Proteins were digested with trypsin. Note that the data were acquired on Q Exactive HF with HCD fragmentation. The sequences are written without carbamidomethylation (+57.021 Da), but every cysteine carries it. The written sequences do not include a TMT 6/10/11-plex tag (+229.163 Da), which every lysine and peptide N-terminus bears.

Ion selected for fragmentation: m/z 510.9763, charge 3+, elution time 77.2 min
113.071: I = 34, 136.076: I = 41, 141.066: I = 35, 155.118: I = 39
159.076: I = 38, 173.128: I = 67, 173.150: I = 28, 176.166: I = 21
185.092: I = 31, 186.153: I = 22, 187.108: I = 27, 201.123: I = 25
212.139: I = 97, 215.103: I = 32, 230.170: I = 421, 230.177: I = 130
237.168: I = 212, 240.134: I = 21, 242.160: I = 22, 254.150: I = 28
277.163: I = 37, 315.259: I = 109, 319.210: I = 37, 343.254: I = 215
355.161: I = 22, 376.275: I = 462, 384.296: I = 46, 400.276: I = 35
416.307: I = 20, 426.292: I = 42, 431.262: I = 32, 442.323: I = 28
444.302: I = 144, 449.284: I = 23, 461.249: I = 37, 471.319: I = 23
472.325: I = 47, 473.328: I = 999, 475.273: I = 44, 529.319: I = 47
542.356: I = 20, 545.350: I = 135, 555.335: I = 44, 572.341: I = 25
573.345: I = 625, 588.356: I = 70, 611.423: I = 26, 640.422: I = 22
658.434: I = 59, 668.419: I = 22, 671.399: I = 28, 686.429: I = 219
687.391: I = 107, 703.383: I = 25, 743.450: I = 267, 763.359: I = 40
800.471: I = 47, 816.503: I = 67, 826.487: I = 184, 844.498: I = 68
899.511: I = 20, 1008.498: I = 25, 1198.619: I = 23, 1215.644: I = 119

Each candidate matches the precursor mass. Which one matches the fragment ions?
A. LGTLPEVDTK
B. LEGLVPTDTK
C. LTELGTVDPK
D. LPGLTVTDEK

The peptide is LTELGTVDPK (C). Ion matches (b and y): 3 for A, 3 for B, 10 for C and 3 for D.

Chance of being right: 0.99
Explained peaks: 141.066 (int. GT-H2O); 159.076 (int. GT); 173.128 (int. TV-CO); 187.108 (int. VD-CO); 201.123 (int. TV); 215.103 (int. VD); 230.170 (cleaved tag); 237.168 (y2^2+); 315.259 (a1); 343.254 (b1); 376.275 (y1); 416.307 (a2); 426.292 (b2-H2O); 444.302 (b2); 473.328 (y2); 545.350 (a3); 555.335 (b3-H2O); 573.345 (b3); 588.356 (y3); 658.434 (a4); 668.419 (b4-H2O); 686.429 (b4); 743.450 (b5); 816.503 (a6); 826.487 (b6-H2O); 844.498 (b6)